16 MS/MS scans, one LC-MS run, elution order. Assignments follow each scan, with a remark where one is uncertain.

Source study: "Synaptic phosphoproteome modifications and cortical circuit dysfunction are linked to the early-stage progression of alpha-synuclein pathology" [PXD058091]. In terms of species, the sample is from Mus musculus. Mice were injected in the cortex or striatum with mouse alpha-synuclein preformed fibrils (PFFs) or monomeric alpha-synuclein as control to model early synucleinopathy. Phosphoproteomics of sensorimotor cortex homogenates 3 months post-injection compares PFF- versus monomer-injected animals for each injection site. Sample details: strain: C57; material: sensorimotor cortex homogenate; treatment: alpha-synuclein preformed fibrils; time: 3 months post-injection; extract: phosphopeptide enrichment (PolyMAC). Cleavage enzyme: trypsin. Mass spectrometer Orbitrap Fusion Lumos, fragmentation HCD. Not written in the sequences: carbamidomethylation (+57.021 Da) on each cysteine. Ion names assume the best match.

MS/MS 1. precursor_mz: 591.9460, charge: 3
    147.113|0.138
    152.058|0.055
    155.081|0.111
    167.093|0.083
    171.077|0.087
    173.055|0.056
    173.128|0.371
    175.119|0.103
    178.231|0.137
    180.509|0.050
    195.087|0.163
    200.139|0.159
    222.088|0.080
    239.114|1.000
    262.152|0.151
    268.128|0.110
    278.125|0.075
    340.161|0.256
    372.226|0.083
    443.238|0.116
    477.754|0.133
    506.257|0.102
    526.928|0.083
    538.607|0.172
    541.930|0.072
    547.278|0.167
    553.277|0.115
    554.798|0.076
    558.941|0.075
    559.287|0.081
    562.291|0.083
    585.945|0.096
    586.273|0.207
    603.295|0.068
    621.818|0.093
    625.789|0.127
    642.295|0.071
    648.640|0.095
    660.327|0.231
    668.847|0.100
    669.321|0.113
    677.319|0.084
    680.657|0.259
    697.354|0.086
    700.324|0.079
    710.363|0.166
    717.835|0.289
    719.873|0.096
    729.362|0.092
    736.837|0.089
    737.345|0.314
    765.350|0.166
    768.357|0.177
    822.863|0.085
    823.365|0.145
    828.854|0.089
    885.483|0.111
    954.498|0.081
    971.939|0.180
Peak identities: y1+ +K = 147.113, y3+ +PQ = 372.226, y6+ +SNS = 660.327, y8+ +PK = 885.483, y8++ = 443.238, y11++ +PTS[+79.9663] = 625.789, y12++ +S = 669.321, y13++ +P = 717.835, y14++ +T = 768.357, b2+ +TH = 239.114, b3+ +T = 340.161, y9-H3PO4+ = 954.498, y9-H3PO4++ = 477.754, y13-H3PO4++ = 668.847, b6-H2O+ = 603.295, parent-H3PO4+++ = 559.287, parent-H2O+++ = 585.945, parent-NH3+++ = 586.273
First choice: THTPSPTS[+79.9663]PKSNSPQK
ID confidence: 98%
Mods: phosphorylation on S8
Order taken from the database: T1-H2, P6-S8, P9-K10, S11-S13, P14-Q15

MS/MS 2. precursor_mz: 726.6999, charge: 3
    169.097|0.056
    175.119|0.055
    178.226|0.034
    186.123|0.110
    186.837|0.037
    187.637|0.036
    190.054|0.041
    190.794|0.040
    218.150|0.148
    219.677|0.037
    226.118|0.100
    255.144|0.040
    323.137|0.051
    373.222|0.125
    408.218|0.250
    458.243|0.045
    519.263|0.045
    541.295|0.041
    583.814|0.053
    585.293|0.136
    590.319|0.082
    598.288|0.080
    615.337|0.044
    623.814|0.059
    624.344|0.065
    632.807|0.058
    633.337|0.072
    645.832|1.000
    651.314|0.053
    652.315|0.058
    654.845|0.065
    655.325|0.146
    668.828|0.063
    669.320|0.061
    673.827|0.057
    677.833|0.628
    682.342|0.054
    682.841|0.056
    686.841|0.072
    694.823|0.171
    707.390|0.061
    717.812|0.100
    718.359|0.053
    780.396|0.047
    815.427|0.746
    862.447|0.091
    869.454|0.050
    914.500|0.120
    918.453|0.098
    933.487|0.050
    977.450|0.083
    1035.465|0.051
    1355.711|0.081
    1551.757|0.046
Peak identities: y2+ +AK = 218.150, y6+ = 590.319, y7+ +Q = 718.359, y8+ +P = 815.427, y8++ = 408.218, y9+ +V = 914.500, y13+ = 1355.711, b2+ +GK = 186.123, b10+ = 1035.465, b12++ +TK = 632.807, b13++ +V = 682.342, b2-NH3+ = 169.097, b3-H2O+ = 255.144, b12-H3PO4++ = 583.814, b13-H3PO4++ = 633.337, b13-NH3++ = 673.827, internal PQATAE = 598.288, b13++ isotope = 682.841
First choice: GKSASS[+79.9663]PKPDTKVPQATAEAK
ID confidence: 50%
Close rivals: GKS[+79.9663]ASSPKPDTKVPQATAEAK, probability 20%; GKSAS[+79.9663]SPKPDTKVPQATAEAK, probability 15%
The doubt is over which residue is modified.

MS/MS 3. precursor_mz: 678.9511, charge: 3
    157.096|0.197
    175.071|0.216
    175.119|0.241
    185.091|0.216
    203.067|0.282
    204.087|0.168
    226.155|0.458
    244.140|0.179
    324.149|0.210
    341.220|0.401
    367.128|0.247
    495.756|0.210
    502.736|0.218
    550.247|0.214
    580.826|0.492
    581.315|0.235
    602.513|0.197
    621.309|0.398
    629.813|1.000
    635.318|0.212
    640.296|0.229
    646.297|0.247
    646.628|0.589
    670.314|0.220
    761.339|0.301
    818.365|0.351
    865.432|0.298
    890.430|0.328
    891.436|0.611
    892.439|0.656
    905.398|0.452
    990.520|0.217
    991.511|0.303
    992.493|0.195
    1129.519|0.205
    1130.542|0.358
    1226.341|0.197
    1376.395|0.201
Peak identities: y1+ +R = 175.119, y4+ +CTN = 550.247, y5++ +P = 324.149, y7+ +GG = 761.339, y8+ +G = 818.365, y9+ +S = 905.398, y10++ +V = 502.736, b2+ +SD = 203.067, a2+ = 175.071, parent-H3PO4+++ = 646.297
First choice: SDDFKRDS[+79.9663]VSGGGPCTNR
ID confidence: 55%
Close rivals: S[+79.9663]DDFKRDSVSGGGPCTNR, probability 35%
The doubt is over which residue is modified.

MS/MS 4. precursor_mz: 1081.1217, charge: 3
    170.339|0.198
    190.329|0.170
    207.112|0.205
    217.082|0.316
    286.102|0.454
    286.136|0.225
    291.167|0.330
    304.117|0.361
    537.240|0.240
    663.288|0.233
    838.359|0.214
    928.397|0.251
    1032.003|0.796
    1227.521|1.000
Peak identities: y3+ +SGK = 291.167, y6+ +QED = 663.288, y8+ +QH = 928.397, y11+ +PSD = 1227.521, b2+ +TD = 217.082, b3+ +S = 304.117, b3-H2O+ = 286.102
First choice: TDSFSNTASSPDATS[+79.9663]PTGPLPSDQHQEDSGK
ID confidence: 20%
Close rivals: TDSFSNTASS[+79.9663]PDATSPTGPLPSDQHQEDSGK, probability 15%
The doubt is over which residue is modified.

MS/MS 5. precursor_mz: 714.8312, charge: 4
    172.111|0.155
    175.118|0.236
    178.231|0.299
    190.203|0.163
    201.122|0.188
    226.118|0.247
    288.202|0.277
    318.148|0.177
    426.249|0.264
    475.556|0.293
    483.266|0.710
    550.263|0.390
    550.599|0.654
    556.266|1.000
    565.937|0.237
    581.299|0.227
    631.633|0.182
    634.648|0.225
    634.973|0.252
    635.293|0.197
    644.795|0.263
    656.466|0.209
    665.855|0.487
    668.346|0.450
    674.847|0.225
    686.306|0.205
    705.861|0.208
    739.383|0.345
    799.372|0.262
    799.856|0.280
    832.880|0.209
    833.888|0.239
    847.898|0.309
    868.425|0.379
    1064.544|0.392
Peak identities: y1+ +R = 175.118, y4+ +PPG = 426.249, y5+ +G = 483.266, y7+ +GQ = 668.346, y8+ +A = 739.383, y9+ +E = 868.425, y11+ +PV = 1064.544, y12++ +P = 581.299
First choice: ELHYGREESGEQLS[+79.9663]PPVEAGQGPPGR
ID confidence: 65%
Close rivals: ELHYGREES[+79.9663]GEQLSPPVEAGQGPPGR, probability 20%
The doubt is over which residue is modified.

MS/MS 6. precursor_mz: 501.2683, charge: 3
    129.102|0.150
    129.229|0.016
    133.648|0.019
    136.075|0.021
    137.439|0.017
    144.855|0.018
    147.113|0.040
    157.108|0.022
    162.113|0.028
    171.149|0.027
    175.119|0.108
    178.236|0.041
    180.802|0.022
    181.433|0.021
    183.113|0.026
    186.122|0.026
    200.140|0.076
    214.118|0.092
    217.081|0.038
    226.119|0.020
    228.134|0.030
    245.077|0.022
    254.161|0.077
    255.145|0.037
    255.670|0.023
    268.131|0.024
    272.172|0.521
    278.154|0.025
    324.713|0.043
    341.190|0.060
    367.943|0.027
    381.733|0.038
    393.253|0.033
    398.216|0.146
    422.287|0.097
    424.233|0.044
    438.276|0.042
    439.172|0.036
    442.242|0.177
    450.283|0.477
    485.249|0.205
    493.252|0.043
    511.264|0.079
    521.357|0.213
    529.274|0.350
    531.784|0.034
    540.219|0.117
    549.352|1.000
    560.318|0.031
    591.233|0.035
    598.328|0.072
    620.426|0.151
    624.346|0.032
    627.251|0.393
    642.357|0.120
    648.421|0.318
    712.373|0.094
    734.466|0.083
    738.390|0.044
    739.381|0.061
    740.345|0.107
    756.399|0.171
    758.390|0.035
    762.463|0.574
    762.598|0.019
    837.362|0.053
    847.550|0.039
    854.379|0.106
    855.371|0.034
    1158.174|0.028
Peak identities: y1+ +R = 175.119, y2+ +P = 272.172, y3+ +S[+79.9663] = 439.172, y4+ +T = 540.219, y5+ +S = 627.251, y7+ +NL = 854.379, b2+ +RP = 254.161, b4+ +PV = 450.283, b5+ +V = 549.352, b6+ +V = 648.421, b6++ = 324.713, b7+ +N = 762.463, b7++ = 381.733, b8++ +L = 438.276, y1-H2O+ = 157.108, y2-NH3+ = 255.145, y3-H3PO4+ = 341.190, y4-H3PO4+ = 442.242, y5-H3PO4+ = 529.274, y6-H3PO4+ = 642.357, y7-H3PO4+ = 756.399, a4+ = 422.287, a5+ = 521.357, a6+ = 620.426, a7+ = 734.466, internal VN-CO = 186.122, internal NL-CO = 200.140, internal VN = 214.118, internal NL = 228.134, internal PPVV = 393.253
First choice: RPPVVVNLSTS[+79.9663]PR
ID confidence: 99%
Mods: phosphorylation on S11
Order taken from the database: R1-P2, P3-V4

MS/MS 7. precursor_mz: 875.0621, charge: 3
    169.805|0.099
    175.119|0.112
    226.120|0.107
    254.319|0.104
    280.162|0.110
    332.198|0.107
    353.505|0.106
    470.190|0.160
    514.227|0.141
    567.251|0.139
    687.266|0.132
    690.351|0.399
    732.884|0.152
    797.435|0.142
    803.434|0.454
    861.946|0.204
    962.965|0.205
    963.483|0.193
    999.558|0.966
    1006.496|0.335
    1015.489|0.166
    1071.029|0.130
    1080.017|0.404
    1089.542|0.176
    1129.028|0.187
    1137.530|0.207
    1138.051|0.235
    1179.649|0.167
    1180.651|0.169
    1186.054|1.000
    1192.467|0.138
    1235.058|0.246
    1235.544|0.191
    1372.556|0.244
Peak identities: y1+ +R = 175.119, y8+ = 690.351, y9+ +L = 803.434, y11+ +PV = 999.558, y23++ = 1235.058, b5+ = 514.227, y13-H3PO4+ = 1179.649, y17-H3PO4++ = 861.946, y19-H3PO4++ = 962.965, y20-H3PO4++ = 1006.496, y21-H3PO4++ = 1080.017, y22-H3PO4++ = 1137.530, y23-H3PO4++ = 1186.054, y13-H3PO4+ isotope = 1180.651
First choice: GPPDFSSDEEREPT[+79.9663]PVLGSGASVGR
ID confidence: 95%
Mods: phosphorylation on T14
Order taken from the database: G1-P2, P3-F5, S6-T14, P15-V16, G18-G24

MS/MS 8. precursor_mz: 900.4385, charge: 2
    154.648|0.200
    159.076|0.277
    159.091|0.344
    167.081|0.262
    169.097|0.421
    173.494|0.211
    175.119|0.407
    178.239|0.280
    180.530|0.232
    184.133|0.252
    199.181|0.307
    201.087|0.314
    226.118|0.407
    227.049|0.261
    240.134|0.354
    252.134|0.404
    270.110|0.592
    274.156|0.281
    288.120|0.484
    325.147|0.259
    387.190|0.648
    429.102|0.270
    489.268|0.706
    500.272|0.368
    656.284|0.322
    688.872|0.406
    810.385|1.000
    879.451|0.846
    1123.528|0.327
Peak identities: y5+ = 489.268, b2+ +GT = 159.076, b3+ +E = 288.120, b4+ +V = 387.190, b5+ +I = 500.272, b3-H2O+ = 270.110
First choice: GTEVIIITTDTS[+79.9663]PSGTK
ID confidence: 45%
Close rivals: GTEVIIIT[+79.9663]TDTSPSGTK, probability 25%; GTEVIIITT[+79.9663]DTSPSGTK, probability 10%; GTEVIIITTDT[+79.9663]SPSGTK, probability 5%
The doubt is over which residue is modified.

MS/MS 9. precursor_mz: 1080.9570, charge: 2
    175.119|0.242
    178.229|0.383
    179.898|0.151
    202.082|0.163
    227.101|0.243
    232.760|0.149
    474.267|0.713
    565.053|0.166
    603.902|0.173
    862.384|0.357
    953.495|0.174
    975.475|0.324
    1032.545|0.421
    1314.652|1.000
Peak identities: y1+ +R = 175.119, y7+ = 862.384, y8+ +I = 975.475, y11+ +PEI = 1314.652, b2+ +NS = 202.082, internal EP = 227.101
First choice: NSGYDT[+79.9663]EPEIIEETNVDR
ID confidence: 45%
Close rivals: NSGY[+79.9663]DTEPEIIEETNVDR, probability 40%; NS[+79.9663]GYDTEPEIIEETNVDR, probability 10%
The doubt is over which residue is modified.

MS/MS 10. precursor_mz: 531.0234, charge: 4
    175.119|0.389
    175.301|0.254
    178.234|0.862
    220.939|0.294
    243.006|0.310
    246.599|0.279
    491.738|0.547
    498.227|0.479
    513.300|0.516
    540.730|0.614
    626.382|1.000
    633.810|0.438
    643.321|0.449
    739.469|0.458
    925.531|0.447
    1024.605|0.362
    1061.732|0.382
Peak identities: y1+ +R = 175.119, b5+ = 513.300, b6+ +L = 626.382, b7+ +L = 739.469, b9+ +EG = 925.531, b10+ +V = 1024.605, y9-NH3++ = 540.730
First choice: KGVDLLLEGVQGESS[+79.9663]PTRR
ID confidence: 60%
Close rivals: KGVDLLLEGVQGES[+79.9663]SPTRR, probability 20%; KGVDLLLEGVQGESSPT[+79.9663]RR, probability 5%
The doubt is over which residue is modified.

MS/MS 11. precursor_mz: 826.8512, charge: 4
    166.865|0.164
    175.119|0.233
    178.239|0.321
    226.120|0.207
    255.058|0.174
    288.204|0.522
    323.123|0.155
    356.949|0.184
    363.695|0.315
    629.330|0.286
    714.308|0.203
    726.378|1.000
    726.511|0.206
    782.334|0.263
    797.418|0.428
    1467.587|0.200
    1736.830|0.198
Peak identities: y1+ +R = 175.119, y2+ +L = 288.204, y5+ +PED = 629.330, y6+ +P = 726.378, y6++ = 363.695, y7+ +A = 797.418, b7+ = 782.334
First choice: GHCQEGLCICEEGYQGPDCSAVAPPEDLR
ID confidence: 60%

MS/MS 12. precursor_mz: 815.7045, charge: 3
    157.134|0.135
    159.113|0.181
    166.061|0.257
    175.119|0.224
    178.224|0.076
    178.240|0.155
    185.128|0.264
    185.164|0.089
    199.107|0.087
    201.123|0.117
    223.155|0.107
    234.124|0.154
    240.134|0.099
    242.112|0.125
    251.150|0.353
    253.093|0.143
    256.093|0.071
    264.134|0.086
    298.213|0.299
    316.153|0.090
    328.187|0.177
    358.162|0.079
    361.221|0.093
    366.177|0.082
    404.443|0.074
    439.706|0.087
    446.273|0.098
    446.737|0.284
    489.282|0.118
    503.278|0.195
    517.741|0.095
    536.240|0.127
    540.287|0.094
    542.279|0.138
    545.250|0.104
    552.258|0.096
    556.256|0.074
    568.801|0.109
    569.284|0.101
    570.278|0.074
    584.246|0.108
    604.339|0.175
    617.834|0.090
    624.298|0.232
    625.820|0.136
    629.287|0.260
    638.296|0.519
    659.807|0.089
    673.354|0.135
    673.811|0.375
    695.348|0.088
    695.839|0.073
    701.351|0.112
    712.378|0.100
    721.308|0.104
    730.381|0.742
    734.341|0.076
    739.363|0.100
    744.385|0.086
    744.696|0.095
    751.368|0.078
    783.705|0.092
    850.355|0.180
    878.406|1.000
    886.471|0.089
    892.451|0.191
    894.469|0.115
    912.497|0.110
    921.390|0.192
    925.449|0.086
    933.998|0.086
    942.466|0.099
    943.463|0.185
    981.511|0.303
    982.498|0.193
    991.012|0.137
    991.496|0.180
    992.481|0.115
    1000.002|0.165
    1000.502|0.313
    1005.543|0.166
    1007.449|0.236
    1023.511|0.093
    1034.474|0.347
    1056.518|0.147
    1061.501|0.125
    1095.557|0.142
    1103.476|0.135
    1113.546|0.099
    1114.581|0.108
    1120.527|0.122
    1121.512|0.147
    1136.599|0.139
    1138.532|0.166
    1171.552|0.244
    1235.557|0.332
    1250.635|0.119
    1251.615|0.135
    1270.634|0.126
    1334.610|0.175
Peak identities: y1+ +R = 175.119, y4+ +ASL = 446.273, y6+ +GT = 604.339, b2+ +IH = 251.150, b3+ +D = 366.177, b4++ +L = 240.134, b7+ +REQ = 892.451, b7++ = 446.737, b8+ +L = 1005.543, b8++ = 503.278, b9+ +M = 1136.599, b9++ = 568.801, b10+ +N = 1250.635, b10++ = 625.820, b15++ = 921.390, y7-H3PO4+ = 673.354, y8-H3PO4+ = 730.381, y18-H3PO4++ = 991.496, a2+ = 223.155
First choice: IHDLREQLMNSS[+79.9663]LGS[+79.9663]GTASLR
ID confidence: 60%
Close rivals: IHDLREQLMNS[+79.9663]SLGS[+79.9663]GTASLR, probability 40%
The doubt is over which residue is modified.
Likely interfering peptide: AILVDLEPGTM[+15.9949]DSVR, 2+, precursor 816.42. Ions: b2+ = 185.128, b3+ = 298.213, y3+ = 361.221, y8+ = 878.406, y9+ = 1007.449, y10+ = 1120.527, y11+ = 1235.557

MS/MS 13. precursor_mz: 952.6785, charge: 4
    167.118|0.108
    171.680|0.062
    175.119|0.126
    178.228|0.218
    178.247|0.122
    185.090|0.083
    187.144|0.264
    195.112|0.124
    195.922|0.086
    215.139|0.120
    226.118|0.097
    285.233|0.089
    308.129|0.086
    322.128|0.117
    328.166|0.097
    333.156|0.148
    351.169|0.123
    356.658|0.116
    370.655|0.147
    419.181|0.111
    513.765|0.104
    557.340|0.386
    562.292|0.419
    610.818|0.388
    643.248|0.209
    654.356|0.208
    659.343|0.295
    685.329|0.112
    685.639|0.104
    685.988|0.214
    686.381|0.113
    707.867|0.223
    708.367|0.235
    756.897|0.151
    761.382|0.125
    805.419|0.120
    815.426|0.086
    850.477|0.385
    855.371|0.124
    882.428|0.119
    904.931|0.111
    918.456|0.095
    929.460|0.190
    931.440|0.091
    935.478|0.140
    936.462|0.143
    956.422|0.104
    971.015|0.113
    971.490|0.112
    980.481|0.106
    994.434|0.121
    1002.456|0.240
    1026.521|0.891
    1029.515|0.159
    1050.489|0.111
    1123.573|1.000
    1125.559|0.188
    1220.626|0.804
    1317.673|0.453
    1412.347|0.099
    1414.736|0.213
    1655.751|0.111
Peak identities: y1+ +R = 175.119, y5+ = 557.340, y6+ +E = 686.381, y7+ +E = 815.426, y8+ +N = 929.460, y9+ +P = 1026.521, y9++ = 513.765, y10+ +P = 1123.573, y10++ = 562.292, y11+ +P = 1220.626, y11++ = 610.818, y12+ +P = 1317.673, y12++ = 659.343, y13+ +P = 1414.736, y13++ = 707.867, b2+ +TL = 215.139, a2+ = 187.144, internal PP-CO = 167.118, internal PS = 185.090, internal PP = 195.112, internal PPSS[+79.9663]PP = 643.248, y13++ isotope = 708.367
First choice: TLGS[+79.9663]QSFNTSDSTMLTPPSS[+79.9663]PPPPPPPNEEPATLR
ID confidence: 10%
Close rivals: TLGSQSFNTSDSTMLT[+79.9663]PPSS[+79.9663]PPPPPPPNEEPATLR, probability 10%; TLGSQS[+79.9663]FNTSDSTMLTPPSS[+79.9663]PPPPPPPNEEPATLR, probability 5%; TLGS[+79.9663]QSFNTSDSTMLT[+79.9663]PPSSPPPPPPPNEEPATLR, probability 5%
The doubt is over which residue is modified.

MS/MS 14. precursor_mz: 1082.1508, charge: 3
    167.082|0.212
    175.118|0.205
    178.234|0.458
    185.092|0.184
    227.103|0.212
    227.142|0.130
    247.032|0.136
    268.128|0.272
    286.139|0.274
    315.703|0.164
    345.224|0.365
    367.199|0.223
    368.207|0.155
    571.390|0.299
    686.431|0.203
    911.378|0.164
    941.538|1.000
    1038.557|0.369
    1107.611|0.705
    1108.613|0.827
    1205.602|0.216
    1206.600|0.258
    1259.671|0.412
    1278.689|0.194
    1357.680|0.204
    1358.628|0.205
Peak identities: y1+ +R = 175.118, y3+ +GL = 345.224, y5+ +LL = 571.390, y6+ +D = 686.431, y9+ +PSA = 941.538, y11+ +PS[+79.9663] = 1205.602, y11-H3PO4+ = 1107.611, internal GVE-H2O = 268.128, internal GVE = 286.139, y11-H3PO4+ isotope = 1108.613, y11+ isotope = 1206.600
First choice: DTSSNDINGGVEPT[+79.9663]PSTVSTPS[+79.9663]PSADLLGLR
ID confidence: 10%
Close rivals: DTSSNDINGGVEPTPSTVS[+79.9663]TPS[+79.9663]PSADLLGLR, probability 10%; DTSSNDINGGVEPTPSTVST[+79.9663]PS[+79.9663]PSADLLGLR, probability 10%; DTSS[+79.9663]NDINGGVEPTPSTVSTPS[+79.9663]PSADLLGLR, probability 10%
The doubt is over which residue is modified.

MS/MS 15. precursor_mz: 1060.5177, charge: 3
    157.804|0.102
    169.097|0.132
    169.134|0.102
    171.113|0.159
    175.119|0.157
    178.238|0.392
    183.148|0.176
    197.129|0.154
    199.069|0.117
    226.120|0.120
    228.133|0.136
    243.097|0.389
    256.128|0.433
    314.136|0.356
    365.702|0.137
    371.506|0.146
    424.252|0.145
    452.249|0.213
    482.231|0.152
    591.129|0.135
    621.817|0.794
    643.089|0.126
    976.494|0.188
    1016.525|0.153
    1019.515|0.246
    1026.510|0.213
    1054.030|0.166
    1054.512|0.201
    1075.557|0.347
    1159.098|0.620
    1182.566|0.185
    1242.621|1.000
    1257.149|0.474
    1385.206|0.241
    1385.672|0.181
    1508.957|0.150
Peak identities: y1+ +R = 175.119, y8+ = 1016.525, y10+ +PE = 1242.621, y10++ = 621.817, y17++ = 1019.515, y24++ = 1385.206, b2+ +[+42.0106]-AE = 243.097, b3+ +A = 314.136, b5+ +PA = 482.231, y18-H3PO4++ = 1054.030, y20-H3PO4++ = 1159.098, y22-H3PO4++ = 1257.149, parent-H2O+++ = 1054.512, internal AP = 169.097, internal PV-CO = 169.134, internal PV = 197.129, internal PQ = 226.120, internal PAS = 256.128, internal PASPV = 452.249
First choice: [+42.0106]-AEAPASPVPLS[+79.9663]PLEVELDPEFEPQSRPR
ID confidence: 90%
Mods: acetylation on the N-terminus and phosphorylation on S11
Order taken from the database: A1-E2, S6-S11, P12-D18, P19-E20, F21-P27

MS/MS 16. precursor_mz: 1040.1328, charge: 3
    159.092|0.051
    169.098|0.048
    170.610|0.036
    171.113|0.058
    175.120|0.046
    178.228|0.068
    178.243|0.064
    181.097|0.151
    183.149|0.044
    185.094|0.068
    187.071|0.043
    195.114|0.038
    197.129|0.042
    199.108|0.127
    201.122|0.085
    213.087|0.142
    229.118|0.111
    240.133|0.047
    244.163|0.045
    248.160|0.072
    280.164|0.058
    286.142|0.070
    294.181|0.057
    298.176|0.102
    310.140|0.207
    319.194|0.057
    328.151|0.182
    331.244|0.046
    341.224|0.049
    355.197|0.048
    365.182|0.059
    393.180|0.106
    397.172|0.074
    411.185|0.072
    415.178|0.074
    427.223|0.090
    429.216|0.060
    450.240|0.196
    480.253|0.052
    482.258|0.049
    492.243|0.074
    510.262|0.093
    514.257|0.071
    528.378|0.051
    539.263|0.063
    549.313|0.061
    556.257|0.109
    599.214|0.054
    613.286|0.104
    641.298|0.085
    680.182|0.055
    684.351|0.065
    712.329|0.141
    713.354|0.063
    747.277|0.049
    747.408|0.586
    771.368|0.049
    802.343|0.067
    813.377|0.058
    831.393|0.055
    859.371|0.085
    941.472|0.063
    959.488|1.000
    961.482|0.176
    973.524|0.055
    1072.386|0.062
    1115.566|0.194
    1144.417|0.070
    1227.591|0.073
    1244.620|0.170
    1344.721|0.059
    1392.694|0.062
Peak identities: y2+ +TK = 248.160, y3+ +A = 319.194, y4+ +M = 450.240, y5+ +V = 549.313, y7+ +PT = 747.408, y9+ +PD = 959.488, y9++ = 480.253, y11+ +GV = 1115.566, y12+ +E = 1244.620, b8+ = 1072.386, y9-H2O+ = 941.472, y12-NH3+ = 1227.591, b5-H3PO4+ = 599.214, b5-NH3+ = 680.182, b7-H3PO4+ = 859.371, internal PTV-H2O = 280.164, internal SPT = 286.142, internal PTV = 298.176, internal PDP = 310.140, internal PTE = 328.151, internal PDPT = 411.185, internal PTVM = 429.216, internal PTEVEG = 613.286, internal PDPTVM = 641.298, imm W = 159.092
First choice: WNS[+79.9663]NDFIDAFASPTEVEGVPDPTVMATK
ID confidence: 45%
Close rivals: WNSNDFIDAFAS[+79.9663]PTEVEGVPDPTVMATK, probability 40%
The doubt is over which residue is modified.